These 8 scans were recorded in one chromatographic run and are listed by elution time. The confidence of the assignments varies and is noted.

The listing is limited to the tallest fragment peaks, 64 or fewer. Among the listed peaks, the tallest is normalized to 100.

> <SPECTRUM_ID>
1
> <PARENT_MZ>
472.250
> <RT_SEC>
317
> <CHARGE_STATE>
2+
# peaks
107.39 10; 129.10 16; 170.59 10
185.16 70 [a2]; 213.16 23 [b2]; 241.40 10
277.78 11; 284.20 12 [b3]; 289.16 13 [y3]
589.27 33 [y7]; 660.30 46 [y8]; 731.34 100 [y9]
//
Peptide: VIAAGGADGGR
Certainty: 90%
Mods: none
Elemental formula: C38H66N14O14
Bond coverage: 4 of 10
Protein match: phosphoenolpyruvate--glycerone phosphotransferase (CPZ25_014545, A0A4P9CCB3)
Position in protein: 33-43
Measured neutral mass: 942.485 Da

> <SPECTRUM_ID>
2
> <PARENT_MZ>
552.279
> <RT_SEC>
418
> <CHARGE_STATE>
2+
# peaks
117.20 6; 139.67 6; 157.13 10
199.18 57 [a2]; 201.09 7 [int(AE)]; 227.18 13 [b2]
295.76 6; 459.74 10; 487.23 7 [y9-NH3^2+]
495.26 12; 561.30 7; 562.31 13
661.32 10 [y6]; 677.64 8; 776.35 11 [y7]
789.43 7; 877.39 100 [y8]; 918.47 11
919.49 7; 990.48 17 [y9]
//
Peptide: IITDENAEAK
Certainty: 90%
Mods: none
Elemental formula: C46H78N12O19
Bond coverage: 4 of 9
Protein match: Trigger factor (tig, A0A4P9CCH0)
Position in protein: 152-161
Measured neutral mass: 1102.543 Da

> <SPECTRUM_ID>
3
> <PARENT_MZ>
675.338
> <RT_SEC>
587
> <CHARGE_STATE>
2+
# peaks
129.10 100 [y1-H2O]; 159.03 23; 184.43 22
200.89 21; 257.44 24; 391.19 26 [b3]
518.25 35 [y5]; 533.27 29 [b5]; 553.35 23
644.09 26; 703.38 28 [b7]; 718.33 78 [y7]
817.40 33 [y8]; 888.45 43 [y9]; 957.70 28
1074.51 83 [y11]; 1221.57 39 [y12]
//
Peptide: KFDAAVAEGDQAK
Certainty: 99%
Mods: none
Elemental formula: C58H92N16O21
Bond coverage: 8 of 12
Protein match: Small ribosomal subunit protein bS20 (rpsT, A0A4P9CCE3)
Position in protein: 34-46
Measured neutral mass: 1348.661 Da

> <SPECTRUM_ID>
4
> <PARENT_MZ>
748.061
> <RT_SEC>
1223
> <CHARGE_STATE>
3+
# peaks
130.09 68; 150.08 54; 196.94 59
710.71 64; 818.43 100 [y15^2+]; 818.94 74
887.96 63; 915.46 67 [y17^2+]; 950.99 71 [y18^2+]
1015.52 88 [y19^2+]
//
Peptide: LVEAGHDVAAVVAQPDRPNQR
Certainty: 60%
Measured neutral mass: 2241.161 Da

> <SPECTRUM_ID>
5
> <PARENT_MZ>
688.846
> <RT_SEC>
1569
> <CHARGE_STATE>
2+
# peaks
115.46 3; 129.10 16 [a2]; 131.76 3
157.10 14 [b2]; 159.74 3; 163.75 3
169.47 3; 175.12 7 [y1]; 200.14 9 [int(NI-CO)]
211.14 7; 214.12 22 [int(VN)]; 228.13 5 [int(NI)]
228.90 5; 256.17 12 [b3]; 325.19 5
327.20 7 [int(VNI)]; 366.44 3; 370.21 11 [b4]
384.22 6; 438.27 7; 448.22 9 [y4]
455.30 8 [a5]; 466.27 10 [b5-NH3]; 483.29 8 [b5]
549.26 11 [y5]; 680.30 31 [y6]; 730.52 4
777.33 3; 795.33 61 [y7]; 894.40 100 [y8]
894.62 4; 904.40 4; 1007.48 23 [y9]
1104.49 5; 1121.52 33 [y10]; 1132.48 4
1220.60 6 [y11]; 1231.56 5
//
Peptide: GVVNIVDMTGSER
Certainty: 99%
Mods: none
Elemental formula: C56H97N17O21S
Bond coverage: 9 of 12
Protein match: Elongation factor G (fusA, A0A4P9CBN8)
Position in protein: 173-185
Measured neutral mass: 1375.677 Da

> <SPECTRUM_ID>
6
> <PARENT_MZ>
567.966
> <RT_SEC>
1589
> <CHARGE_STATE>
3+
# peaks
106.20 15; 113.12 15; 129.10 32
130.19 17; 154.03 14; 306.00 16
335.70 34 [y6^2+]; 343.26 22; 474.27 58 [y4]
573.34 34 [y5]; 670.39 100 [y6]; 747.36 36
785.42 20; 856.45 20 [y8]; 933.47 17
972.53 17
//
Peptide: FKDIQDVADPVELGR
Certainty: 90%
Mods: none
Elemental formula: C75H120N20O25
Bond coverage: 4 of 14
Protein match: Imidazole glycerol phosphate synthase subunit HisF (hisF, A0A4P9C999)
Position in protein: 23-37
Measured neutral mass: 1700.876 Da

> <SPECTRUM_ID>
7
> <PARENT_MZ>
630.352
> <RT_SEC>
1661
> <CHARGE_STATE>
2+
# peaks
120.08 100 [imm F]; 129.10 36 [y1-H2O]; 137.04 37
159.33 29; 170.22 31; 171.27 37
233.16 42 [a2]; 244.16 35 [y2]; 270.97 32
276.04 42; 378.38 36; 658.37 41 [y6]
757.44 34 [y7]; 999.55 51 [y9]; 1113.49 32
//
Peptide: FLNQVLDVSPK
Certainty: 90%
Mods: none
Elemental formula: C58H94N14O17
Bond coverage: 4 of 10
Protein match: Metal-dependent transcriptional regulator (CPZ25_001030, A0A4P9CFM3)
Position in protein: 87-97
Measured neutral mass: 1258.689 Da

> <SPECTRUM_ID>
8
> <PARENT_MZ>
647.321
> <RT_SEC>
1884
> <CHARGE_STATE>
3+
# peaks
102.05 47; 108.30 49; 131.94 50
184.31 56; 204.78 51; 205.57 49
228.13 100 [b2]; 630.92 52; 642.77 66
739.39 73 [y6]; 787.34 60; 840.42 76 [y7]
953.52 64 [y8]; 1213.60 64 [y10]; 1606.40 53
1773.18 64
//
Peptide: VQEAAEVMELTAQDLHR
Certainty: 90%
Mods: none
Elemental formula: C81H134N24O29S
Bond coverage: 5 of 16
Protein match: Acetyl-coenzyme A carboxylase carboxyl transferase subunit alpha (accA, A0A4P9C453)
Position in protein: 194-210
Measured neutral mass: 1938.941 Da

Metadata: Species sampled: Eubacterium maltosivorans. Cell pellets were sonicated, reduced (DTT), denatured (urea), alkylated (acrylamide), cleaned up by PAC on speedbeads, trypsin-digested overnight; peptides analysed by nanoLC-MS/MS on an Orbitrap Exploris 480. Peptides were generated by digestion with trypsin. MS2 spectra: HCD, acquired on Orbitrap Exploris 480.